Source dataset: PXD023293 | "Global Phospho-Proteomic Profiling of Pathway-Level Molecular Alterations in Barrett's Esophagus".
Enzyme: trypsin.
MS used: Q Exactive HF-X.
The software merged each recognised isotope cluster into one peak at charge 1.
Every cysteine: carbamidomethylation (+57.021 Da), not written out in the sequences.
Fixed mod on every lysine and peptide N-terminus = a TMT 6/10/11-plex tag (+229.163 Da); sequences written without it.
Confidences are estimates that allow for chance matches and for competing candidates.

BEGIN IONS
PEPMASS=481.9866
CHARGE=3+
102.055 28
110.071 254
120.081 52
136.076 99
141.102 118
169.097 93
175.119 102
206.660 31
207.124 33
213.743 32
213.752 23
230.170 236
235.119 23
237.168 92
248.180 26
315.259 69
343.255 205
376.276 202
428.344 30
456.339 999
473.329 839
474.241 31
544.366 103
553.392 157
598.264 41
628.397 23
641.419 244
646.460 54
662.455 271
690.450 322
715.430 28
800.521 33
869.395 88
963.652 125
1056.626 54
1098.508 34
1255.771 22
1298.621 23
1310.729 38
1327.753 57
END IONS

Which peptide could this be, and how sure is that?
IIPHLPAPK
Probability: 99%

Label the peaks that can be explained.
110.071 immonium H | 141.102 int PA-CO | 169.097 int PA | 207.124 int PH-CO | 230.170 whole tag | 235.119 int PH | 237.168 y(2)++ | 315.259 a(1) | 343.255 b(1) | 376.276 y(1) | 428.344 a(2) | 456.339 b(2) | 473.329 y(2) | 544.366 y(3) | 553.392 b(3) | 641.419 y(4) | 662.455 a(4) | 690.450 b(4)

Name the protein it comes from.
Putative neutrophil cytosol factor 1B (NCF1B, A6NI72), residues 72 to 80; number of other genes with the same peptide: 2.